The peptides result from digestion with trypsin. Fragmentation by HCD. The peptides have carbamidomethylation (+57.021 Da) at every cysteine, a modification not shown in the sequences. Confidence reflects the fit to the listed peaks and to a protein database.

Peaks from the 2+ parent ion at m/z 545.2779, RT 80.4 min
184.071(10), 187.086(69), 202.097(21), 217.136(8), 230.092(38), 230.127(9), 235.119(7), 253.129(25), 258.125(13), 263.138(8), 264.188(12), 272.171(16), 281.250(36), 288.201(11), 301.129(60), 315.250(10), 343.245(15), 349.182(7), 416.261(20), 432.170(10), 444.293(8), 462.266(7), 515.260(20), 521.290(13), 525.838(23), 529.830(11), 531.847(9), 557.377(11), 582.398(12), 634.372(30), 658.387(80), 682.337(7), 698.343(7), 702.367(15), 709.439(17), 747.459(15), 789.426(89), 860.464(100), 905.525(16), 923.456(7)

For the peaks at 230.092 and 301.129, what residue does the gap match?
gap=71.037; residue=alanine (A); residue mass=71.037

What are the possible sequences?
(+43.01)-WAMLEQIR (prob. 0.98)

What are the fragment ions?
a_1 = 202.10, b_1 = 230.09, y_2 = 288.20, b_2 = 301.13, y_3 = 416.26, b_3 = 432.17, y_5 = 658.39, y_6 = 789.43, y_7 = 860.46

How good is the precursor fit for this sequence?
Against the calculated m/z of 545.2791, the error is -2.2 ppm.

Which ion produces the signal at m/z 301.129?
m/z 301.129 is labelled b_2, which refers to the first 2 residues (WA), charge 1+.

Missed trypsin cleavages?
No site was missed.